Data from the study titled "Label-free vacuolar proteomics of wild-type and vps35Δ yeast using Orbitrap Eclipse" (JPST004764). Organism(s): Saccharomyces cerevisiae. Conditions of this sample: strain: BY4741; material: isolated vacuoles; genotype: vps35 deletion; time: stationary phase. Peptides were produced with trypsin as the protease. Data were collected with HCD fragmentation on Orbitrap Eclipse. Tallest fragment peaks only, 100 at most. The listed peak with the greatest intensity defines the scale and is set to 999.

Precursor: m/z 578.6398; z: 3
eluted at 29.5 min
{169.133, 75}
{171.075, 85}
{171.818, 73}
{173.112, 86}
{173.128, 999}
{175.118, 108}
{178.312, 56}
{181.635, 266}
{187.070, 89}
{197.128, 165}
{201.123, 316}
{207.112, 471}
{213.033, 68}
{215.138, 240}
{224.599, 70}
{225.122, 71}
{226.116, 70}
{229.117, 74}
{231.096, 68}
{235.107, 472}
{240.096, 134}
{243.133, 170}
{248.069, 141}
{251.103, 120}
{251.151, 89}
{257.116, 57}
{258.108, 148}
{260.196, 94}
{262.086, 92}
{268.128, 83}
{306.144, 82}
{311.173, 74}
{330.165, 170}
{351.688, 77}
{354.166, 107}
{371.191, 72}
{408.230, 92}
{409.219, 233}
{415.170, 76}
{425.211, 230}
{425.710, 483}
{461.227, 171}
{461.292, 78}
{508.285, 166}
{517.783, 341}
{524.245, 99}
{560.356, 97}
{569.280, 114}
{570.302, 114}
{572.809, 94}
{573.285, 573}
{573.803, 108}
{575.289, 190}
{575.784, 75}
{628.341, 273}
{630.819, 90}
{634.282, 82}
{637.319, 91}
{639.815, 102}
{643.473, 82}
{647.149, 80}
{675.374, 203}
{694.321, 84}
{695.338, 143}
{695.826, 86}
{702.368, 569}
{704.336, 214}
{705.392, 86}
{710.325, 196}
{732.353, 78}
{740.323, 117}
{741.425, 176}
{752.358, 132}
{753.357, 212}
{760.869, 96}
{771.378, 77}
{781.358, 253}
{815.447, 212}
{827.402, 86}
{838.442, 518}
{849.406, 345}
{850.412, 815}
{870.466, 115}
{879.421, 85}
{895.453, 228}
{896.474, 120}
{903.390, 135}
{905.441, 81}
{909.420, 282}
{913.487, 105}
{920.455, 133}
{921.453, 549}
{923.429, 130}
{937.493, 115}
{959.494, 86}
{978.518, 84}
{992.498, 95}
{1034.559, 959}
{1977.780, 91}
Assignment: TVEIEQPVYDVK[Carbamidomethyl]TR (70%)
Interpreted peaks:
- y1, 175.118
- y4, 560.356
- y5, 675.374
- y6, 838.442
- y7, 937.493
- y8, 1034.559
- y8^2+, 517.783
- b2, 201.123
- b3, 330.165
- b8, 896.474
- y9-18^2+, 572.809
- y10-18^2+, 637.319
- a2, 173.128
- internal IEQ, 371.191